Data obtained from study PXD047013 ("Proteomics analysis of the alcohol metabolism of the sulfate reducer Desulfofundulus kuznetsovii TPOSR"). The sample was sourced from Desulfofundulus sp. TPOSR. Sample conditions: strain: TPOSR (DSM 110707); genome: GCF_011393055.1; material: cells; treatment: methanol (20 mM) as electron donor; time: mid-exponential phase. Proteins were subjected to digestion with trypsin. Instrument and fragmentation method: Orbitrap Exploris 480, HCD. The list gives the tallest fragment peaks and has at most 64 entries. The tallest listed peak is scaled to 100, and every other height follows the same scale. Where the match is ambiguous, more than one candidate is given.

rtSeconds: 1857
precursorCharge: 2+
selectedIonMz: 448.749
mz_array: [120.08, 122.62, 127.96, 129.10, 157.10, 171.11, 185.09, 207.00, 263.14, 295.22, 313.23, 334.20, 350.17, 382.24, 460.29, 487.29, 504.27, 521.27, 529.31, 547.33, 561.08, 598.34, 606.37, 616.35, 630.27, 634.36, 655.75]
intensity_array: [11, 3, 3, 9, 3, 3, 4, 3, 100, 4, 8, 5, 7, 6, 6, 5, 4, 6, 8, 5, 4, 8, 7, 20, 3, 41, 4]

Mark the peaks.
263.14 = y2+ +PF; 350.17 = y3+ +S; 313.23 = b3+ +KAI; 460.29 = b4+ +F; 547.33 = b5+ +S; 634.36 = b6+ +S; 295.22 = b3-H2O+; 529.31 = b5-H2O+; 616.35 = b6-H2O+; 606.37 = a6+; 157.10 = int SP-CO; 185.09 = int SP; 120.08 = immonium F

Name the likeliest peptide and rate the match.
- KAIFSSPF | 0.98

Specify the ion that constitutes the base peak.
You are looking at y2+ at m/z 263.14, which corresponds to the last 2 residues (PF), charge 1+.

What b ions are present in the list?
b3, b4, b5 and b6.

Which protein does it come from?
Aldehyde:ferredoxin oxidoreductase (SAMN02745219_01158, A0A1M6EA87, Desulfofundulus thermosubterraneus), residues 226 to 233.

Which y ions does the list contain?
y2 and y3.